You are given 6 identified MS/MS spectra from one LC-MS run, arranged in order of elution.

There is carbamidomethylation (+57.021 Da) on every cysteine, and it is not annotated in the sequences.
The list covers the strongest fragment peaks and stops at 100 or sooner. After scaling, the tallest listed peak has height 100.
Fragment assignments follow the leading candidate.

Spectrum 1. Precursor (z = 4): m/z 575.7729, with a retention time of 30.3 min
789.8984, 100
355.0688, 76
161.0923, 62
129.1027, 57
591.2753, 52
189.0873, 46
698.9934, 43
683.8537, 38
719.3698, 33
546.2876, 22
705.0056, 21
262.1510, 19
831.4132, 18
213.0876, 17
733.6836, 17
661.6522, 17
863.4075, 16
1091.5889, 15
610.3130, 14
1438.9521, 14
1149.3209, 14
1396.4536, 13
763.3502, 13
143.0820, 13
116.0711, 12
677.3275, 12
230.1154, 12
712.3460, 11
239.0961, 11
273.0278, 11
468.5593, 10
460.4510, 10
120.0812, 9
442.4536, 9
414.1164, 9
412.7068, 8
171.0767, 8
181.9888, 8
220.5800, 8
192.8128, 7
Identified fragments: 262.1510 [y2 +SR], 591.2753 [y5 +AEE], 719.3698 [y6 +K], 1091.5889 [y10], 546.2876 [y10^2], 610.3130 [y11^2 +Q], 683.8537 [y12^2 +F], 789.8984 [y14^2 +PD], 863.4075 [y15^2 +M[+15.9949]], 661.6522 [y17^3 +EK], 733.6836 [y19^3 +SE], 189.0873 [b2 +TS], 831.4132 [y15-CH4SO^2], 171.0767 [b2-H2O], 161.0923 [a2], 213.0876 [internal-PD], 120.0812 [immonium F]
Top hit: TSEEKM[+15.9949]PDFQSTALKAEESR
Posterior probability: 0.99
Modified residues: oxidation on M6; Theoretical neutral mass: 2299.0638 Da; Order not shown by the fragments: E4-K5, P7-D8, S11-L14, A16-E18, S19-R20

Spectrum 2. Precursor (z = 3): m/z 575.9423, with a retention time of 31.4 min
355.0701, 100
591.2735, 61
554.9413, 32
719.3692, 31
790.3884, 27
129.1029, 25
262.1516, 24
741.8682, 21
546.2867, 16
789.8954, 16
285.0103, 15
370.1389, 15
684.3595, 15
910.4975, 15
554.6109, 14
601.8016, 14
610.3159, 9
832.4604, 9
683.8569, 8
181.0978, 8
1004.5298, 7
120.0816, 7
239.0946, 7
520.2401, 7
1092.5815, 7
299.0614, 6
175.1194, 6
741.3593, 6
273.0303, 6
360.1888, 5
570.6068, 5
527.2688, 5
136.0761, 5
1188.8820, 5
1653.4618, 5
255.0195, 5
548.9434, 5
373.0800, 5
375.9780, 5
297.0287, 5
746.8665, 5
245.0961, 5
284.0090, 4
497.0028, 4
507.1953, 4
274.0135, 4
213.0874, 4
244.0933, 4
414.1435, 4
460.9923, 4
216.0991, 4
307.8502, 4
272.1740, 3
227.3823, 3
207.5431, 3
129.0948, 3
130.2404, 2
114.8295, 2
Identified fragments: 175.1194 [y1 +R], 262.1516 [y2 +S], 520.2401 [y4 +EE], 591.2735 [y5 +A], 719.3692 [y6 +K], 360.1888 [y6^2], 832.4604 [y7 +L], 1004.5298 [y9 +TA], 546.2867 [y10^2 +S], 610.3159 [y11^2 +Q], 683.8569 [y12^2 +F], 741.3593 [y13^2 +D], 789.8954 [y14^2 +P], 245.0961 [b2 +M[+15.9949]P], 507.1953 [b4 +DF], 601.8016 [y11-NH3^2], 181.0978 [b2-CH4SO], 554.6109 [precursor-CH4SO^3], 120.0816 [immonium F]
Top hit: M[+15.9949]PDFQSTALKAEESR
Posterior probability: 0.99
Modified residues: oxidation on M1; Theoretical neutral mass: 1724.8039 Da; Order not shown by the fragments: T7-A8

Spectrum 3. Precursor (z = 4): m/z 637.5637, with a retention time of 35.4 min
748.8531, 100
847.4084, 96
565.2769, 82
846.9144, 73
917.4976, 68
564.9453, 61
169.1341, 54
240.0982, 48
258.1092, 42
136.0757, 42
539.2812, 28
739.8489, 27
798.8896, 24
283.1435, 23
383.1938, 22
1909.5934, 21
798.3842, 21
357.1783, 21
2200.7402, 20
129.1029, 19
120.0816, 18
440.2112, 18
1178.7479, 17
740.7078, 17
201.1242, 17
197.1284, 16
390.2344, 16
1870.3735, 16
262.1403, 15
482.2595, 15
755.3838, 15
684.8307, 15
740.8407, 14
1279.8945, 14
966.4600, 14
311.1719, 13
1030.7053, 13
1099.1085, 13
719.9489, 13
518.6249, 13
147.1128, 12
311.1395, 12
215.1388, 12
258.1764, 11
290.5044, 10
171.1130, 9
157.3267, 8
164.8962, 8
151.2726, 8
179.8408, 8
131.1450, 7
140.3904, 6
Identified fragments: 147.1128 [y1 +K], 262.1403 [y2 +D], 390.2344 [y3 +K], 748.8531 [y13^2], 798.3842 [y14^2 +V], 846.9144 [y15^2 +P], 564.9453 [y15^3], 311.1395 [b2 +YF], 129.1029 [y1-H2O], 739.8489 [y13-H2O^2], 283.1435 [a2], 120.0816 [immonium F], 136.0757 [immonium Y], 565.2769 [y15^3 13C], 798.8896 [y14^2 13C], 847.4084 [y15^2 13C]
Top hit: YFQTTLTPVESEANTSKEMKDK
Posterior probability: 0.90
Modified residues: none; Theoretical neutral mass: 2546.2210 Da; Order not shown by the fragments: Y1-F2, Q3-T7, E10-M19

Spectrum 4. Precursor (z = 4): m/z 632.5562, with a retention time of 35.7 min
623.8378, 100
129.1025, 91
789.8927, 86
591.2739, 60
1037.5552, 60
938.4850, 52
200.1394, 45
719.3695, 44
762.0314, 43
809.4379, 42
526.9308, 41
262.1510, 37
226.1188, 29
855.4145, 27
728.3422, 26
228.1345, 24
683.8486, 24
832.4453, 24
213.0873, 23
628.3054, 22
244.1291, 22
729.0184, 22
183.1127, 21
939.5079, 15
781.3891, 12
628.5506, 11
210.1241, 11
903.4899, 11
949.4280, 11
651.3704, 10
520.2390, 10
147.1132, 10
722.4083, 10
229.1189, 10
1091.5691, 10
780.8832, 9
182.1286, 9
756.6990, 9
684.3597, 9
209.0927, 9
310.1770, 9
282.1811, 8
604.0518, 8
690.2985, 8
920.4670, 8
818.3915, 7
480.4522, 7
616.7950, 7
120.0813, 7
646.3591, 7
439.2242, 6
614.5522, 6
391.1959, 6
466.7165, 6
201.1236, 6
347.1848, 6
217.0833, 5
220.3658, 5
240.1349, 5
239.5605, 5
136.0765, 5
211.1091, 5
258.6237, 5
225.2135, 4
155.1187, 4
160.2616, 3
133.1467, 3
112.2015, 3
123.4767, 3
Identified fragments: 262.1510 [y2 +SR], 391.1959 [y3 +E], 520.2390 [y4 +E], 591.2739 [y5 +A], 719.3695 [y6 +K], 832.4453 [y7 +L], 903.4899 [y8 +A], 1091.5691 [y10 +ST], 683.8486 [y12^2 +FQ], 789.8927 [y14^2 +PD], 526.9308 [y14^3], 855.4145 [y15^2 +M], 728.3422 [y19^3], 762.0314 [y20^3 +T], 244.1291 [b2 +DK], 690.2985 [b6], 818.3915 [b7 +K], 949.4280 [b8 +M], 780.8832 [y14-H2O^2], 226.1188 [b2-H2O], 628.3054 [precursor-NH3^4], 200.1394 [internal-KA], 213.0873 [internal-PD], 217.0833 [internal-SE], 120.0813 [immonium F], 628.5506 [precursor-NH3^4 13C], 781.3891 [y14-H2O^2 13C]
Top hit: DKTSEEKMPDFQSTALKAEESR
Posterior probability: 0.99
Modified residues: none; Theoretical neutral mass: 2526.1908 Da; Order not shown by the fragments: D1-K2, S4-E6, P9-D10, F11-Q12, S13-T14, S21-R22

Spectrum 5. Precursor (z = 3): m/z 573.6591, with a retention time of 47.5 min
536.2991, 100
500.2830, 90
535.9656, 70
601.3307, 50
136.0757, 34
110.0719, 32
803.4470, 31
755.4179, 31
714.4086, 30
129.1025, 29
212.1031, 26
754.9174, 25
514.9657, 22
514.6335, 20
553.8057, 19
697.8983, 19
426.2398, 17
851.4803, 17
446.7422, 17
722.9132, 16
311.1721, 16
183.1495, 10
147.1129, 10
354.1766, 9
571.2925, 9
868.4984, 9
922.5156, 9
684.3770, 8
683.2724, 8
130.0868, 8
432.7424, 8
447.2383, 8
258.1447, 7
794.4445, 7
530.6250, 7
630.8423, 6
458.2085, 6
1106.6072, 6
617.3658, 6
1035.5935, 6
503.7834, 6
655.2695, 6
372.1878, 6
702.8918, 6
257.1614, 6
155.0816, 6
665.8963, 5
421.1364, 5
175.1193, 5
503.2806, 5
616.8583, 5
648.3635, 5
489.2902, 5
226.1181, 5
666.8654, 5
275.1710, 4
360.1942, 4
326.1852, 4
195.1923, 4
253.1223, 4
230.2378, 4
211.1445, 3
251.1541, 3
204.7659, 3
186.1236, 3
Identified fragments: 147.1129 [y1 +K], 275.1710 [y2 +Q], 500.2830 [y5 +PGA], 601.3307 [y6 +T], 714.4086 [y7 +L], 851.4803 [y8 +H], 426.2398 [y8^2], 922.5156 [y9 +A], 1035.5935 [y10 +L], 648.3635 [y12^2 +M[+15.9949]L], 697.8983 [y13^2 +V], 754.9174 [y14^2 +N], 803.4470 [y15^2 +P], 535.9656 [y15^3], 211.1445 [b2 +IP], 571.2925 [b5 +NVM[+15.9949]], 684.3770 [b6 +L], 868.4984 [b8 +LA], 503.2806 [b9^2 +H], 722.9132 [b14^2], 129.1025 [y1-H2O], 130.0868 [y1-NH3], 257.1614 [y2-H2O], 258.1447 [y2-NH3], 665.8963 [y13-CH4SO^2], 794.4445 [y15-H2O^2], 183.1495 [a2], 155.0816 [internal-PG], 212.1031 [internal-PN], 226.1181 [internal-PGA], 311.1721 [internal-PNV], 354.1766 [internal-PGAQ], 360.1942 [internal-VM[+15.9949]L], 458.2085 [internal-PNVM[+15.9949]], 110.0719 [immonium H], 503.7834 [b9^2 13C], 536.2991 [y15^3 13C], 755.4179 [y14^2 13C]
Top hit: IPNVM[+15.9949]LLAHLTPGAQK
Posterior probability: 0.99
Modified residues: oxidation on M5; Theoretical neutral mass: 1717.9549 Da; Order not shown by the fragments: P12-A14

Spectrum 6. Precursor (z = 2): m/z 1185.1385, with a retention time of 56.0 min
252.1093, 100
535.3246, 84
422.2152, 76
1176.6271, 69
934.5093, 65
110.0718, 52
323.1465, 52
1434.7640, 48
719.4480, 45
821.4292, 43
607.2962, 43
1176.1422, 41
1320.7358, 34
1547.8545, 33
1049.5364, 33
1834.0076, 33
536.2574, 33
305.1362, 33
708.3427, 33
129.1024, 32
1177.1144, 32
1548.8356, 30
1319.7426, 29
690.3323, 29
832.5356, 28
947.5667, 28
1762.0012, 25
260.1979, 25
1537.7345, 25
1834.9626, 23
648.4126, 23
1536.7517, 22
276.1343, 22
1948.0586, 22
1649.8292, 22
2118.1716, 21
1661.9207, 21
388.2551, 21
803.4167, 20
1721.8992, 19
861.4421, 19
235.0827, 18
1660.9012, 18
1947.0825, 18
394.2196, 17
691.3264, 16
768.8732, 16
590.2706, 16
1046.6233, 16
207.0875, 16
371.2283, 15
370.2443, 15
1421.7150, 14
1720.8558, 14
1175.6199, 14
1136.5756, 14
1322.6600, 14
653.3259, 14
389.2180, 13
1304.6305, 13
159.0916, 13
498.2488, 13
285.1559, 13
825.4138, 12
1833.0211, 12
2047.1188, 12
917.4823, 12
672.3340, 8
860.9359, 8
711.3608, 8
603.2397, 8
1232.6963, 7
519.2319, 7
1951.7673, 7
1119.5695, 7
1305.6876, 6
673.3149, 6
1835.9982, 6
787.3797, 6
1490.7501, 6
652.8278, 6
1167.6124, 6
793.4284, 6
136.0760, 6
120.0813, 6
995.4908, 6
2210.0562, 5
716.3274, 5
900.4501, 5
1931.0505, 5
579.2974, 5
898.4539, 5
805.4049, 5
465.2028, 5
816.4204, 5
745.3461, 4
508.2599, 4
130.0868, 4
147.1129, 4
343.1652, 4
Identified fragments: 147.1129 [y1 +K], 260.1979 [y2 +L], 388.2551 [y3 +Q], 535.3246 [y4 +F], 648.4126 [y5 +I], 719.4480 [y6 +A], 832.5356 [y7 +I], 947.5667 [y8 +D], 1046.6233 [y9 +V], 1232.6963 [y10 +W], 1319.7426 [y11 +S], 1434.7640 [y12 +D], 1547.8545 [y13 +I], 1660.9012 [y14 +L], 1762.0012 [y15 +T], 1833.0211 [y16 +A], 1947.0825 [y17 +N], 252.1093 [b2 +HN], 323.1465 [b3 +A], 422.2152 [b4 +V], 536.2574 [b5 +N], 607.2962 [b6 +A], 708.3427 [b7 +T], 821.4292 [b8 +L], 934.5093 [b9 +I], 1049.5364 [b10 +D], 1136.5756 [b11 +S], 1322.6600 [b12 +W], 1421.7150 [b13 +V], 711.3608 [b13^2], 1536.7517 [b14 +D], 768.8732 [b14^2], 1649.8292 [b15 +I], 825.4138 [b15^2], 1720.8558 [b16 +A], 860.9359 [b16^2], 917.4823 [b17^2 +I], 129.1024 [y1-H2O], 130.0868 [y1-NH3], 370.2443 [y3-H2O], 371.2283 [y3-NH3], 235.0827 [b2-NH3], 305.1362 [b3-H2O], 519.2319 [b5-NH3], 590.2706 [b6-NH3], 690.3323 [b7-H2O], 691.3264 [b7-NH3], 803.4167 [b8-H2O], 1304.6305 [b12-H2O], 652.8278 [b12-H2O^2], 653.3259 [b12-NH3^2], 816.4204 [b15-H2O^2], 394.2196 [a4], 508.2599 [a5], 579.2974 [a6], 793.4284 [a8], 1175.6199 [precursor-H2O^2], 1176.1422 [precursor-NH3^2], 276.1343 [internal-FQ], 285.1559 [internal-NAV], 389.2180 [internal-IFQ], 110.0718 [immonium H], 120.0813 [immonium F], 159.0916 [immonium W], 861.4421 [b16^2 13C], 1320.7358 [y11 13C]
Top hit: HNAVNATLIDSWVDIAIFQLK isolated at M+1
Posterior probability: 0.90
Modified residues: none; Theoretical neutral mass: 2367.2587 Da; Order not shown by the fragments: H1-N2

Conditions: Source organism: Homo sapiens. Protein digestion was performed with trypsin. The fragments were produced by HCD.